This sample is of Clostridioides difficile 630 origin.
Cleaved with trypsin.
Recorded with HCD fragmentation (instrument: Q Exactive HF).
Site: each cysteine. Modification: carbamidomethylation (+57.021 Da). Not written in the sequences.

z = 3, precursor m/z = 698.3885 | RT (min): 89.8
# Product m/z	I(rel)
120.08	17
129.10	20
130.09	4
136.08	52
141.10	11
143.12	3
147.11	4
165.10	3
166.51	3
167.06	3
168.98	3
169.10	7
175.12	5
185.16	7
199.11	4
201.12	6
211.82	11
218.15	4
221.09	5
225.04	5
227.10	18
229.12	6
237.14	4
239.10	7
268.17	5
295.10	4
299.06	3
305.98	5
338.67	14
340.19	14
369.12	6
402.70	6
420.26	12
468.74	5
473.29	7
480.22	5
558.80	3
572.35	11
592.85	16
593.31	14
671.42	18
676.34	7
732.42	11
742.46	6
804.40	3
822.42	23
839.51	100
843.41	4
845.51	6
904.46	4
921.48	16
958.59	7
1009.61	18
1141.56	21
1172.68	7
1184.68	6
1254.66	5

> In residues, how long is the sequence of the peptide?
The peptide is 19 residues long.

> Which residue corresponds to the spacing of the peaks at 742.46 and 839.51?
Between the peaks lies a gap of 97.05, matching proline (P), for which the residue mass is 97.05.

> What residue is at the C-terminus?
R, arginine.

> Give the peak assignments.
175.12  y1
473.29  y4
572.35  y5
671.42  y6
742.46  y7
839.51  y8
420.26  y8²⁺
1009.61  y10
1172.68  y11
237.14  b2
480.22  b4
593.31  b5
822.42  b7
921.48  b8
1141.56  b10
1254.66  b11
338.67  b6-H2O²⁺
804.40  b7-H2O
402.70  b7-H2O²⁺
904.46  b8-NH3
141.10  int. PA-CO
169.10  int. PA
201.12  int. VE-CO
229.12  int. VE
268.17  int. GLP
136.08  Imm-Y

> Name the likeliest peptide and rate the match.
- HVENITQVYGLPAVVAINR, probability 99%

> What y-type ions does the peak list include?
y1, y4, y5, y6, y7, y8, y10 and y11.

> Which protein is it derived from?
Formate--tetrahydrofolate ligase (fhs, Q189R2), residues 364 to 382.

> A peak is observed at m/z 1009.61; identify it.
Assignment for m/z 1009.61: y10, i.e. the last 10 residues (GLPAVVAINR), charge 1+.

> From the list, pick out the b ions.
b2, b4, b5, b7, b8, b10 and b11.